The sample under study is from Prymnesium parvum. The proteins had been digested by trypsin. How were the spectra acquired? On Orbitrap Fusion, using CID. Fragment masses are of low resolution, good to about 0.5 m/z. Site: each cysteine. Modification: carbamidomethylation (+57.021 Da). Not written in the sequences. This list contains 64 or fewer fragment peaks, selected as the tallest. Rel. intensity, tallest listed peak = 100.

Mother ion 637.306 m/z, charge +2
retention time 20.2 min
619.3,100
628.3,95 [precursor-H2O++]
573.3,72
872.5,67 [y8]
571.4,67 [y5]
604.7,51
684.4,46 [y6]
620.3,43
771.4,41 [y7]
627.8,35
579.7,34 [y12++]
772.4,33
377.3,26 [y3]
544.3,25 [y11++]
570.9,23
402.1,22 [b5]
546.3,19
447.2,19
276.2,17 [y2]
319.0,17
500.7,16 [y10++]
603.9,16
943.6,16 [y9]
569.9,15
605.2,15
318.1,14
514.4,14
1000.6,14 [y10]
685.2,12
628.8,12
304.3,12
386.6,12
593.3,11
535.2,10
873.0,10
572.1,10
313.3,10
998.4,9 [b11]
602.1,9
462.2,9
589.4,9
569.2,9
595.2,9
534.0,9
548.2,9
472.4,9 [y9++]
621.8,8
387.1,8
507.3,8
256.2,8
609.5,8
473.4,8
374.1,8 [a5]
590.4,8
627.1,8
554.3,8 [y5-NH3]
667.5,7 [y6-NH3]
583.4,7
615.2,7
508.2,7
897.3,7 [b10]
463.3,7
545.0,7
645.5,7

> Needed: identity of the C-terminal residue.
Arginine, i.e. R.

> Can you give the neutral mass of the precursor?
From (m/z − 1.00728) × 2 we get 1272.597 Da.

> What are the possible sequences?
DASGATSLGHTTR
Confidence: very strong, 99%

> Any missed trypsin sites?
Count: 0.

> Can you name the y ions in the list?
y2, y3, y5, y6, y7, y8, y9, y10, y11 and y12.